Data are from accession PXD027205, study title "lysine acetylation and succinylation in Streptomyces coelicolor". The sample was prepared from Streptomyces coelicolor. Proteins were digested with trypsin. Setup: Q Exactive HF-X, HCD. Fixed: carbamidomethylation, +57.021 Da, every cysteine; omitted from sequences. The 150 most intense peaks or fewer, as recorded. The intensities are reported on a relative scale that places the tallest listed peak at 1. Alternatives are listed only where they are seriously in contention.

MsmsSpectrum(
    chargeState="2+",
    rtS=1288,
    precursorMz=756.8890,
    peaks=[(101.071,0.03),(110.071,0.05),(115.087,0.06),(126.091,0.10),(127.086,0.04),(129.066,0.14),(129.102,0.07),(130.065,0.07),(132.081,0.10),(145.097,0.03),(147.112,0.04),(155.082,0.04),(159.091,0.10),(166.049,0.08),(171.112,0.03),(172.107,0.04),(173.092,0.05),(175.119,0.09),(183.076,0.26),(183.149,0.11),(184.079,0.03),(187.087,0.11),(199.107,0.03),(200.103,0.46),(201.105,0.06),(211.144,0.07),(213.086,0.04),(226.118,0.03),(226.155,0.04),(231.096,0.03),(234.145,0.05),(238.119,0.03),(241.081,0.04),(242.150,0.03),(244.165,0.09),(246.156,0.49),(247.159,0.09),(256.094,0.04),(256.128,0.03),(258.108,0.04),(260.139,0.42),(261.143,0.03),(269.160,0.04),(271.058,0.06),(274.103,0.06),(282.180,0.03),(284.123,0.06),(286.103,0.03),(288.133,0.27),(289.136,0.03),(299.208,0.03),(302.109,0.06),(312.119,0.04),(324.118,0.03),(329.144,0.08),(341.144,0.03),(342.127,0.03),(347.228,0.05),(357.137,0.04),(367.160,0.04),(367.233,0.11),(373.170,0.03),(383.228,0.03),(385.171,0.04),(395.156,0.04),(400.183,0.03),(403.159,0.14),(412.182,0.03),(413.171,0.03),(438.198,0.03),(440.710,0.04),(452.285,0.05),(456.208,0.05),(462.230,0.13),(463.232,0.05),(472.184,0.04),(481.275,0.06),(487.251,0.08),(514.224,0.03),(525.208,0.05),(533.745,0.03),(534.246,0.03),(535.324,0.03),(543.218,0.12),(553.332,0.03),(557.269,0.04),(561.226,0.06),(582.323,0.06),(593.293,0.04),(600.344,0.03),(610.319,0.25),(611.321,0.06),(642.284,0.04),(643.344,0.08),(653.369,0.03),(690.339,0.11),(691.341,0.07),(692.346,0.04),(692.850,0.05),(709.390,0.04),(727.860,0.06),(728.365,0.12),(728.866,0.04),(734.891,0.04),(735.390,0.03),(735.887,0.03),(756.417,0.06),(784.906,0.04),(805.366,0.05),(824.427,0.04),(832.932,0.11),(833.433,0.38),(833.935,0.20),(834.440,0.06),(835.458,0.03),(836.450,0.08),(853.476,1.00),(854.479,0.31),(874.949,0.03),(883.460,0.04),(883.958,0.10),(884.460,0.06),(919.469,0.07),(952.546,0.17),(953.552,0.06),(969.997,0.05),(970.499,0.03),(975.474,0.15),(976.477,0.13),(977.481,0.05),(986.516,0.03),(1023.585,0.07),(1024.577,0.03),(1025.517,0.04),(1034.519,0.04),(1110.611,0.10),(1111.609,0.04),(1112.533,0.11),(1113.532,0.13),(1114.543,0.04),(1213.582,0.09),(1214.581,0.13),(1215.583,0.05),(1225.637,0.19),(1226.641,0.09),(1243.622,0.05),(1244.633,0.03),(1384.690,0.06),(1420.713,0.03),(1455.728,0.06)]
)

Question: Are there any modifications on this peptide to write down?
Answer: Yes; formylation on K9.

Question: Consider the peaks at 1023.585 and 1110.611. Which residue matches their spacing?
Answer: Observed 87.026, residue mass 87.032, matched to serine (S).

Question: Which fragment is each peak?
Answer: 147.112: y1, 244.165: y2, 487.251: y4, 643.344: y5, 853.476: y7, 952.546: y8, 1023.585: y9, 1110.611: y10, 1225.637: y11, 288.133: b2, 403.159: b3, 561.226: b5, 129.102: y1-H2O, 226.155: y2-H2O, 835.458: y7-H2O, 836.450: y7-NH3, 472.184: b4-H2O, 543.218: b5-H2O, 642.284: b6-H2O, 260.139: a2, 256.094: DSA-H2O internal, 274.103: DSA internal, 341.144: NEP internal, 367.233: PLK[Formyl] internal, 373.170: DSAV internal, 400.183: K[Formyl]NE internal, 481.275: PLK[Formyl]N internal, 610.319: PLK[Formyl]NE internal, 159.091: Imm-W, 261.143: a2 isotope, 289.136: b2 isotope, 611.321: PLK[Formyl]NE internal isotope, 854.479: y7 isotope, 953.552: y8 isotope, 1111.609: y10 isotope, 1226.641: y11 isotope

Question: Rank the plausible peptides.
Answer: TWDSAVPLK[Formyl]NEPK
Assignment confidence: high
Could also be: none close

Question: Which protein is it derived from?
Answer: Possible binding-protein-dependent transport lipoprotein (SCO7399, Q9L178), residues 87 to 99.

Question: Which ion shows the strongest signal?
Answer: You are looking at y7 at m/z 853.476, which corresponds to the last 7 residues (PLKNEPK), charge 1+.

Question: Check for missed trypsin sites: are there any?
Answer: No site was missed.

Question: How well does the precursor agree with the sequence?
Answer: theoretical_mz=756.8883; error=+1.0 ppm.